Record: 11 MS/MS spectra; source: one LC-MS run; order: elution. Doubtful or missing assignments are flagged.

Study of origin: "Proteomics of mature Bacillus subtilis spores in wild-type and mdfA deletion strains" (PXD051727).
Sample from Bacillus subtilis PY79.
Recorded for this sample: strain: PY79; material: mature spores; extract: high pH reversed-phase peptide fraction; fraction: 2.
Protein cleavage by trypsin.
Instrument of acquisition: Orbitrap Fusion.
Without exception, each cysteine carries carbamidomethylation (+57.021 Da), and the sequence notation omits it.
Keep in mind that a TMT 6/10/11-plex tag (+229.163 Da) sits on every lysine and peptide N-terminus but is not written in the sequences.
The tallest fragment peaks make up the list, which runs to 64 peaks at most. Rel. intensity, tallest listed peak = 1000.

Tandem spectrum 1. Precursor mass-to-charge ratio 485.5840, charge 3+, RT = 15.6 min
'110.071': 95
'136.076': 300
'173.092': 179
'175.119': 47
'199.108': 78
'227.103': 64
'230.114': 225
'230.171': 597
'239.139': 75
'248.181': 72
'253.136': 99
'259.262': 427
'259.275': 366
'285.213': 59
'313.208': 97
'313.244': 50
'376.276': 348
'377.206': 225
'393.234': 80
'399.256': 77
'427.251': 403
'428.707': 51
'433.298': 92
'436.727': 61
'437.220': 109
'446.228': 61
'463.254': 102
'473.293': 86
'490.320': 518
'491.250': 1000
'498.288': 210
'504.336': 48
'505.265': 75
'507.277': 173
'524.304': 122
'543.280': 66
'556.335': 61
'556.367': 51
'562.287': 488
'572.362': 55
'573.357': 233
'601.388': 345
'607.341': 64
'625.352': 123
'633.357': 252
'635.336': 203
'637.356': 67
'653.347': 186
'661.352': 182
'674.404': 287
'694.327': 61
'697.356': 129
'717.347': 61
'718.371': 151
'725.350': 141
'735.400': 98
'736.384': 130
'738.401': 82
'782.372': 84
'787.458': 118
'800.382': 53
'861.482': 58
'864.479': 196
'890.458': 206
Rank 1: M[Oxidation]NPETM[Oxidation]NK, probability 99%
Mods: oxidation on M1 and oxidation on M6 | Chemical formula: C54[13C]8H105N13[15N]2O20S2 | Matched intensity: 40% | Precursor neutral mass: 1453.730 Da
Fragment matches:
tag ion: 230.171
y1: 376.276
b1: 377.206
b2-CH4SO: 427.251
a2: 463.254
y2-NH3: 473.293
y2: 490.320
b2: 491.250
b3-CH4SO: 524.304
y3-CH4SO: 573.357
y3: 637.356
b4-CH4SO: 653.347
y4-CH4SO: 674.404
b4: 717.347
y4: 738.401
b5-H2O: 800.382

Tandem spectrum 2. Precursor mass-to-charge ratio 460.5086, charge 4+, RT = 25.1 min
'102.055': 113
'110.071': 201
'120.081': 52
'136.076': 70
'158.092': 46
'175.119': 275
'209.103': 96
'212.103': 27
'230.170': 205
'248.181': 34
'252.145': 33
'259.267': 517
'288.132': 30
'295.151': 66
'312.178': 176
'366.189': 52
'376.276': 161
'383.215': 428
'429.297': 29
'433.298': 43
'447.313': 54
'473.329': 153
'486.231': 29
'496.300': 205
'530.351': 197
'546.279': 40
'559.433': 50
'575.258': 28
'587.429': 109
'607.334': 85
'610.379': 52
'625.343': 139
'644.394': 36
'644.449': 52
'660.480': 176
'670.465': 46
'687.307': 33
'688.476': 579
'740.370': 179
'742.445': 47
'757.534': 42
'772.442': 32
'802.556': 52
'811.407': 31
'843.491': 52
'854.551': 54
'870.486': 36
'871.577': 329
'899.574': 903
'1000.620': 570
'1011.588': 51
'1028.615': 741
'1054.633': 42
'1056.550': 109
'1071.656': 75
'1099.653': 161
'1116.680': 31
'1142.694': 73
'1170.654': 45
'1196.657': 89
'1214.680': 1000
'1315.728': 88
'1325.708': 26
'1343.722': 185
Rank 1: KTPNEADEIAHR, probability 99%
Mods: only the fixed ones | Chemical formula: C73[13C]8H133N21[15N]2O25 | Matched intensity: 76% | Precursor neutral mass: 1838.005 Da
Fragment matches:
imm E: 102.055
imm H: 110.071
y1-NH3: 158.092
y1: 175.119
internal AH: 209.103
internal PN: 212.103
tag ion: 230.170
y2-NH3: 295.151
y2: 312.178
y3-NH3: 366.189
y3: 383.215
y4: 496.300
a1: 559.433
b1: 587.429
y5-H2O: 607.334
y5: 625.343
a2: 660.480
b2-H2O: 670.465
b2: 688.476
y6: 740.370
a3: 757.534
y7: 811.407
a4: 871.577
b4: 899.574
a5: 1000.620
b5-NH3: 1011.588
b5: 1028.615
a6: 1071.656
b6: 1099.653
b7: 1214.680
a8: 1315.728
b8-H2O: 1325.708
b8: 1343.722

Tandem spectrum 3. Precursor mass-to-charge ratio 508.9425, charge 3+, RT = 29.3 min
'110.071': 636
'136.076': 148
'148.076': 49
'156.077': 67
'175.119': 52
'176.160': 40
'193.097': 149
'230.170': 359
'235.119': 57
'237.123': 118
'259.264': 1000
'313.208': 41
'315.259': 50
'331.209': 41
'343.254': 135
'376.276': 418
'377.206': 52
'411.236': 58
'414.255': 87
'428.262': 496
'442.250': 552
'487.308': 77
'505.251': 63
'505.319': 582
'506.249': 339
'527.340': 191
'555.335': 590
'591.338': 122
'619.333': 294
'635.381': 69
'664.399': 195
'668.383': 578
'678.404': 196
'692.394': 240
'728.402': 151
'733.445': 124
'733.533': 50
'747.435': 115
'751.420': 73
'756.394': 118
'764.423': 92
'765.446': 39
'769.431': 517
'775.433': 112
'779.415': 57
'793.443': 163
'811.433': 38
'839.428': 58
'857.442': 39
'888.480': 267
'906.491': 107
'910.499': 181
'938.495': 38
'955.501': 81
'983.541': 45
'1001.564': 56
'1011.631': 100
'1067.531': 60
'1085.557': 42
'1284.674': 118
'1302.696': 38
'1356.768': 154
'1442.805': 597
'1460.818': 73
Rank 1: M[Oxidation]EIHTYEK, probability 99%
Mods: oxidation on M1 | Chemical formula: C62[13C]8H111N13[15N]2O20S | Matched intensity: 55% | Precursor neutral mass: 1523.806 Da
Fragment matches:
imm H: 110.071
imm Y: 136.076
tag ion: 230.170
y1: 376.276
b1: 377.206
b2-CH4SO: 442.250
y2-H2O: 487.308
y2: 505.319
b2: 506.249
b3-CH4SO: 555.335
a3: 591.338
b3: 619.333
y3: 668.383
b4-CH4SO: 692.394
a4: 728.402
y4-H2O: 751.420
b4: 756.394
y4: 769.431
b5-CH4SO: 793.443
b5-H2O: 839.428
b5: 857.442
y5-H2O: 888.480
y5: 906.491
y6-H2O: 1001.564

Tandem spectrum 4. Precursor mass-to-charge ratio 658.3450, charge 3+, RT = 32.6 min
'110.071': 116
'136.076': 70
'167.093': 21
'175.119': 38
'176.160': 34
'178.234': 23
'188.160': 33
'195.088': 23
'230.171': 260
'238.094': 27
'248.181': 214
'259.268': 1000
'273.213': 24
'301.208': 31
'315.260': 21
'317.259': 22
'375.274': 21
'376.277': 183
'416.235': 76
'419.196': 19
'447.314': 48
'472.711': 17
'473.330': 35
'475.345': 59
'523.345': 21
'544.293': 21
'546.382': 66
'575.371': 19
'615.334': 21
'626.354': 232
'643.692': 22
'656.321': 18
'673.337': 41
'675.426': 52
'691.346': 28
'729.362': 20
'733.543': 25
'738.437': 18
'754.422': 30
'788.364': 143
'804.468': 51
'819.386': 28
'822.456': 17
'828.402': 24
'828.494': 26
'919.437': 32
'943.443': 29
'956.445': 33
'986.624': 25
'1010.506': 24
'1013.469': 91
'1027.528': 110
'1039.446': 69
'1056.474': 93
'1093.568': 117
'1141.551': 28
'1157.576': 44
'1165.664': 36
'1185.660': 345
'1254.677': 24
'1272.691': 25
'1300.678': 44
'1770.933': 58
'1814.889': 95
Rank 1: ADQEDYRQYQAK, probability 99%
Mods: only the fixed ones | Chemical formula: C80[13C]8H135N21[15N]2O28 | Matched intensity: 29% | Precursor neutral mass: 1972.013 Da
Fragment matches:
imm Y: 136.076
tag ion: 230.171
a1: 273.213
b1: 301.208
y1: 376.277
b2: 416.235
y2: 447.314
b3: 544.293
y3: 575.371
b4: 673.337
y4: 738.437
b5: 788.364
y11-NH3 2+: 828.402
y7: 1185.660
y8: 1300.678

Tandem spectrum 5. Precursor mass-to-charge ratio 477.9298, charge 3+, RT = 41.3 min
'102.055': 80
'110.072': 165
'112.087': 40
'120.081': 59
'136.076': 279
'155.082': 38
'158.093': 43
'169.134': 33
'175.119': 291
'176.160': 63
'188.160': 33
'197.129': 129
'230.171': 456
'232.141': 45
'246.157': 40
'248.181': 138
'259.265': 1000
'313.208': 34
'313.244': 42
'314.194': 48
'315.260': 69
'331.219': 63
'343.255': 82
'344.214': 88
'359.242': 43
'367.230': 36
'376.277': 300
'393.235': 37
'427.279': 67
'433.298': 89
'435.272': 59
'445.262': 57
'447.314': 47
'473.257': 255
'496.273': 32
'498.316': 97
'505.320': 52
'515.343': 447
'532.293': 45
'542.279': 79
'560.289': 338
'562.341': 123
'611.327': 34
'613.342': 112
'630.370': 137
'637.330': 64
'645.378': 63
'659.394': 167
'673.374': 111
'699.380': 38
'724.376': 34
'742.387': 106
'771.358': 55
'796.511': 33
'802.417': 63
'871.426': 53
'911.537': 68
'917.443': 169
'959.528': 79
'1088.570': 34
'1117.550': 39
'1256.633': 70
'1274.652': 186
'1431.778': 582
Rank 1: NESLEDALRR, probability 99%
Mods: only the fixed ones | Chemical formula: C56[13C]4H103N18[15N]O21 | Matched intensity: 51% | Precursor neutral mass: 1430.768 Da
Fragment matches:
imm E: 102.055
imm R-NH3: 112.087
y1-NH3: 158.093
y1: 175.119
tag ion: 230.171
y2-H2O: 313.208
y2-NH3: 314.194
y2: 331.219
b1: 344.214
y3-NH3: 427.279
a2: 445.262
b2: 473.257
y4-NH3: 498.316
y4: 515.343
a3: 532.293
b3-H2O: 542.279
b3: 560.289
y5-NH3: 613.342
y5: 630.370
a4: 645.378
b4: 673.374
y6-NH3: 742.387
b5: 802.417
b6: 917.443
y8: 959.528
y9: 1088.570
prec: 1431.778

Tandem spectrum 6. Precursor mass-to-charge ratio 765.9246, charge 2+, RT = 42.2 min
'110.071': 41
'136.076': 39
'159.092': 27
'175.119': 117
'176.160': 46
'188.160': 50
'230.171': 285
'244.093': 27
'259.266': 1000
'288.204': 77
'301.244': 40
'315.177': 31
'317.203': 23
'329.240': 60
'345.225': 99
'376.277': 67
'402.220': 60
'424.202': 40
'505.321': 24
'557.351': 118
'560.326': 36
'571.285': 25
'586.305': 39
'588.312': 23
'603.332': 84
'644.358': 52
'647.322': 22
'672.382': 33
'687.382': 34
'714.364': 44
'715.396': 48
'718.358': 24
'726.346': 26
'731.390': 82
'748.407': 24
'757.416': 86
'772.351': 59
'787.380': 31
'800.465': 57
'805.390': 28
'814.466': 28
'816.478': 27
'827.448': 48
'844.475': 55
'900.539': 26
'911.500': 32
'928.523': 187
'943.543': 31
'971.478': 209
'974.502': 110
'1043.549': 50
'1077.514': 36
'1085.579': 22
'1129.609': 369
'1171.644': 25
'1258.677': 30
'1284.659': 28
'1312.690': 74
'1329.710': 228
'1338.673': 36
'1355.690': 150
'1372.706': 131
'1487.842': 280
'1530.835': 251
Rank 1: VIDPENEEK, probability 90%
Mods: only the fixed ones | Chemical formula: C61[13C]8H113N13[15N]2O23 | Matched intensity: 15% | Precursor neutral mass: 1529.835 Da
Fragment matches:
tag ion: 230.171
a1: 301.244
b1: 329.240
y1: 376.277
y2: 505.321
b3: 557.351
y4: 748.407
prec-NH3 2+: 757.416
y6: 974.502

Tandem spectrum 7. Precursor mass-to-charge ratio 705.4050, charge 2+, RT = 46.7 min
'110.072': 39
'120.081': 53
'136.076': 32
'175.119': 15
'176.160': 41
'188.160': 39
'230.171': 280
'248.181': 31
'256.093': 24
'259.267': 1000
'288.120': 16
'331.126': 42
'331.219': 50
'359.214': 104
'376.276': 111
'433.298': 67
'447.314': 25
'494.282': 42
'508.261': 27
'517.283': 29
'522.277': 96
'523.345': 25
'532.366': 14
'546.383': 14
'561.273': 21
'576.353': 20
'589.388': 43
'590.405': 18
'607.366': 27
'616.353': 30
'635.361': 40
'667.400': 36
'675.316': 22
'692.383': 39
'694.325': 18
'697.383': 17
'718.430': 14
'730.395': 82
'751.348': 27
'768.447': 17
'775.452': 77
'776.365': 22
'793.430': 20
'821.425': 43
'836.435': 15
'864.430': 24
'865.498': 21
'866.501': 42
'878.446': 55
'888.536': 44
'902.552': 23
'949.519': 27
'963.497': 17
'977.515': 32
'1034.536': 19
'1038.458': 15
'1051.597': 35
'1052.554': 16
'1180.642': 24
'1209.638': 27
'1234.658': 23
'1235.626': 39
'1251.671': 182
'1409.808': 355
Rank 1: EYLGEGVGK, probability 99%
Mods: only the fixed ones | Chemical formula: C58[13C]8H106N12[15N]2O19 | Matched intensity: 43% | Precursor neutral mass: 1408.795 Da
Fragment matches:
imm Y: 136.076
tag ion: 230.171
a1: 331.219
b1: 359.214
y1: 376.276
y2: 433.298
a2: 494.282
b2: 522.277
y3: 532.366
y4: 589.388
a3: 607.366
b3: 635.361
b4: 692.383
y5: 718.430
y6: 775.452
a5: 793.430
b5: 821.425
b6: 878.446
y7: 888.536
a7: 949.519
b7: 977.515
b8: 1034.536
y8: 1051.597
prec: 1409.808

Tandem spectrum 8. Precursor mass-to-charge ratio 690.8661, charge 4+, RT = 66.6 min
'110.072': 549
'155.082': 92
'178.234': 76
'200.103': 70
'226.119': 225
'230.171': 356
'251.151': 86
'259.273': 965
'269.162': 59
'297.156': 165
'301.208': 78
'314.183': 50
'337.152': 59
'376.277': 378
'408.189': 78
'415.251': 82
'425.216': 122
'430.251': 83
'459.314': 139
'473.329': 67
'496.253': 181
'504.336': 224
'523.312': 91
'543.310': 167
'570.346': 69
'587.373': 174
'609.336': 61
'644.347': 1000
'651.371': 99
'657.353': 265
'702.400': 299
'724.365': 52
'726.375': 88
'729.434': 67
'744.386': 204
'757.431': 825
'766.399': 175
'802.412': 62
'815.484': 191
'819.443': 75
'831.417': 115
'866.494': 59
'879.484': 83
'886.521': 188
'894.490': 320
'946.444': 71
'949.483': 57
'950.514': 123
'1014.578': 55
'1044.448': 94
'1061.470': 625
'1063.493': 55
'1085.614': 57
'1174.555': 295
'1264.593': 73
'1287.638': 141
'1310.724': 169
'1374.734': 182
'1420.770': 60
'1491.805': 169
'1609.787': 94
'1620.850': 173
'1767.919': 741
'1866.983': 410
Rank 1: AEVDLHVFEAKEDEADQK, probability 90%
Mods: only the fixed ones | Chemical formula: C113[13C]12H197N26[15N]3O40 | Matched intensity: 46% | Precursor neutral mass: 2759.435 Da
Fragment matches:
imm H: 110.072
tag ion: 230.171
internal LH: 251.151
b1: 301.208
y1: 376.277
b2: 430.251
y2: 504.336
b4: 644.347
a5: 729.434
b5: 757.431
y5-NH3: 802.412
y5: 819.443
a6: 866.494
b6: 894.490
y8: 1420.770
y9: 1491.805
y10: 1620.850
y11: 1767.919
y12: 1866.983
Probably co-isolated: ANQNSSNDLLVPGAAQAIDQM[Oxidation]K, charge 4, m/z 690.62; its peaks: b2 415.251, y2 523.312, b3 543.310, y3 651.371, b4 657.353, b5 744.386, y4 766.399, b6 831.417, y5 879.484, y6 950.514, y11 1374.734

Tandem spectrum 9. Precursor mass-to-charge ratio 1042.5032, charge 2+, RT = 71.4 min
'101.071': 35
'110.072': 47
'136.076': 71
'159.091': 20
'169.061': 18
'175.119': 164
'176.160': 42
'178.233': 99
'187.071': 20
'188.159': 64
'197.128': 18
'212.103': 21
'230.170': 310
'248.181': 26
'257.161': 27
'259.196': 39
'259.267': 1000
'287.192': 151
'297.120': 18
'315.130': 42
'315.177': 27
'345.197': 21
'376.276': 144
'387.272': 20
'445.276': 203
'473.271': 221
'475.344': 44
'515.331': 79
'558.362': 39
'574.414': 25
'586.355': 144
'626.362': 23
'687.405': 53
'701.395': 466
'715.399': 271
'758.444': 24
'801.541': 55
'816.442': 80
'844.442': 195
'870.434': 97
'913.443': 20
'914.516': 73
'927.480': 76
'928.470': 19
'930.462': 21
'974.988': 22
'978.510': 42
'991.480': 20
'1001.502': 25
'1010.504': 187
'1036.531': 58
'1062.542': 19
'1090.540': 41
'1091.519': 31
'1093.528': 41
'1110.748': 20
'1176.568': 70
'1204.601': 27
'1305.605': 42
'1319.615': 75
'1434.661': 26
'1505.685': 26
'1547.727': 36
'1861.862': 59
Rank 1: GWLEEM[Oxidation]YNDGEQLVR, probability 99%
Mods: oxidation on M6 | Chemical formula: C88[13C]4H139N22[15N]O30S | Matched intensity: 61% | Precursor neutral mass: 2082.992 Da
Fragment matches:
imm Q: 101.071
imm Y: 136.076
imm W: 159.091
internal GE-H2O: 169.061
y1: 175.119
internal GE: 187.071
tag ion: 230.170
y2-NH3: 257.161
a1: 259.196
b1: 287.192
internal GEQ-H2O: 297.120
internal GEQ: 315.130
y3: 387.272
a2: 445.276
b2: 473.271
y4: 515.331
a3: 558.362
b3: 586.355
y5-H2O: 626.362
a4: 687.405
y6: 701.395
b4: 715.399
a5: 816.442
b5: 844.442
y8-NH3: 913.443
b6-CH4SO: 927.480
y8: 930.462
b6: 991.480
prec-CH4SO 2+: 1010.504
b7-CH4SO: 1090.540
y9: 1093.528
y10-CH4SO: 1176.568
y11-CH4SO: 1305.605
b9-CH4SO: 1319.615
b11-CH4SO: 1505.685
y13-CH4SO: 1547.727

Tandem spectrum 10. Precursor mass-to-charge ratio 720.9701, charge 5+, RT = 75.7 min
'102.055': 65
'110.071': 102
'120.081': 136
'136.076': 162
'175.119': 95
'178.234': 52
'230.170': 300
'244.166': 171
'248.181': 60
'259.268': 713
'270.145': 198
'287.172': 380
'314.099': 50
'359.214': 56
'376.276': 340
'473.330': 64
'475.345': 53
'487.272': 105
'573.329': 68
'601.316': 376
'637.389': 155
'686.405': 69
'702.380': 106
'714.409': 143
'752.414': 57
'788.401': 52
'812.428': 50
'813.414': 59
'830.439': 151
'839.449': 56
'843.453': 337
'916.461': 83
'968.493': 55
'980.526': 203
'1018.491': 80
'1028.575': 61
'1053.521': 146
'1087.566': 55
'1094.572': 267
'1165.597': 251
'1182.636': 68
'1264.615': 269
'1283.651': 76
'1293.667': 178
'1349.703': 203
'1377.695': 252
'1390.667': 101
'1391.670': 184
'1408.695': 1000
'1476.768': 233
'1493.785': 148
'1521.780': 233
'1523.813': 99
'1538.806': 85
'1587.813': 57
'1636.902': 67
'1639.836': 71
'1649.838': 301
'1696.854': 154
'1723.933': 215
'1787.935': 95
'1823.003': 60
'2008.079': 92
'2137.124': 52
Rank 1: EQNIEIDSEIEGQVSLM[Oxidation]KDESDGGFK, probability 90%
Mods: oxidation on M17 | Chemical formula: C145[13C]12H253N34[15N]3O56S | Matched intensity: 24% | Precursor neutral mass: 3599.814 Da
Fragment matches:
imm E: 102.055
imm F: 120.081
tag ion: 230.170
b1: 359.214
y1: 376.276
b2: 487.272
b3: 601.316
y4: 637.389
y5: 752.414
y6: 839.449
y7: 968.493
y10-CH4SO: 1523.813
y10: 1587.813
y11-CH4SO: 1636.902
y12-CH4SO: 1723.933
y12: 1787.935
y13-CH4SO: 1823.003
y15-CH4SO: 2008.079
y16-CH4SO: 2137.124

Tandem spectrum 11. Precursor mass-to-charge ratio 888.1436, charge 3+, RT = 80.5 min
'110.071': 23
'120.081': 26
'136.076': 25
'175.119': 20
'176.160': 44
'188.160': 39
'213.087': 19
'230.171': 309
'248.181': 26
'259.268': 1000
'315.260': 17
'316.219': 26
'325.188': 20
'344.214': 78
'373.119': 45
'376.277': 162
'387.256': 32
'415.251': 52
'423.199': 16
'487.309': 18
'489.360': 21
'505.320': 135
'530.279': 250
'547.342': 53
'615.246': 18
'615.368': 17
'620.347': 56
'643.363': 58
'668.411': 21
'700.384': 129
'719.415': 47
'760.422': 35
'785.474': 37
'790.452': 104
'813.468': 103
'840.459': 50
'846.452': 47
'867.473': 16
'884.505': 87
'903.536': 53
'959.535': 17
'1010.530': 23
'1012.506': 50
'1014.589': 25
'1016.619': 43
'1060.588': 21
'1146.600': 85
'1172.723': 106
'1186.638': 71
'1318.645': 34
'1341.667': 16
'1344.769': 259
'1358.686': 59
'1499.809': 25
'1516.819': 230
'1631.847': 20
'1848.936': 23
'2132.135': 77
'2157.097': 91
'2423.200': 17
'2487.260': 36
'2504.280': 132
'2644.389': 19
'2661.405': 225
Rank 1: NADLGLAFDGDGDRLIAVDEK, probability 60%; alternatively NADIGLAFDGDGDRLIAVDEK, probability 35%
The I/L forms fit the peaks equally well.
Precursor neutral mass: 2661.409 Da
Fragment matches (best match):
imm F: 120.081
tag ion: 230.171
a1: 316.219
b1: 344.214
y1: 376.277
a2: 387.256
b2: 415.251
y2-H2O: 487.309
y2: 505.320
b3: 530.279
a4: 615.368
y3: 620.347
b4: 643.363
b5: 700.384
y4: 719.415
a6: 785.474
y5: 790.452
b6: 813.468
b7-NH3: 867.473
b7: 884.505
y6: 903.536
y17 2+: 1010.530
y7: 1016.619
b9: 1146.600
y8: 1172.723
b11: 1318.645
y10: 1344.769
y12: 1516.819
y13: 1631.847